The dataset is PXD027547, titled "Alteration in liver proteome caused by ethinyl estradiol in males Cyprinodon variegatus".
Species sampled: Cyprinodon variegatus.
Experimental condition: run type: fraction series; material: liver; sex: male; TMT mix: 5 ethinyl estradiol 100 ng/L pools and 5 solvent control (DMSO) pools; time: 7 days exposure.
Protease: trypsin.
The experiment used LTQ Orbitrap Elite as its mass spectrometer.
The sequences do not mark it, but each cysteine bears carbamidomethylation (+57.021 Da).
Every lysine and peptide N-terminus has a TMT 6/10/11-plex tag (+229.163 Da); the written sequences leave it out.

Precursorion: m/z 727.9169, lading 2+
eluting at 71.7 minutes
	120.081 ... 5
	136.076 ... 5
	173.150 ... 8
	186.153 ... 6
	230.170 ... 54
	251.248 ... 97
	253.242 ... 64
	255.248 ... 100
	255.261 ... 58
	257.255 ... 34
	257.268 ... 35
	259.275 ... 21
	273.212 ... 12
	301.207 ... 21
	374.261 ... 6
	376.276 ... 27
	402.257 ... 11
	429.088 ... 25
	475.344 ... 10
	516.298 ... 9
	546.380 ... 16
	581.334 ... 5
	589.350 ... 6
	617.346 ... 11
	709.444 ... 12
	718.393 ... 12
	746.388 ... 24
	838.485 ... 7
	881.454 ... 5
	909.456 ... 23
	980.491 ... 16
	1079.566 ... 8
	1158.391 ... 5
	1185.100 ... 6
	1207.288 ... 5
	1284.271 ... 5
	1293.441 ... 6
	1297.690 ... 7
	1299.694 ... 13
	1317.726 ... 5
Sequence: ATNTEYAVK
Confidence in the match: 99%
PTMs: only the fixed ones
Calculated mass: 1453.8182 Da
Cleavages seen: 8 of 8
Precursor neutral mass: 1453.819 Da
Order not shown by the fragments: none
Labelled peaks: {"136.076": "Imm-Y", "230.170": "whole tag", "273.212": "a1", "301.207": "b1", "374.261": "a2", "376.276": "y1", "402.257": "b2", "475.344": "y2", "516.298": "b3", "546.380": "y3", "589.350": "a4", "617.346": "b4", "709.444": "y4", "718.393": "a5", "746.388": "b5", "838.485": "y5", "881.454": "a6", "909.456": "b6", "980.491": "b7", "1079.566": "b8"}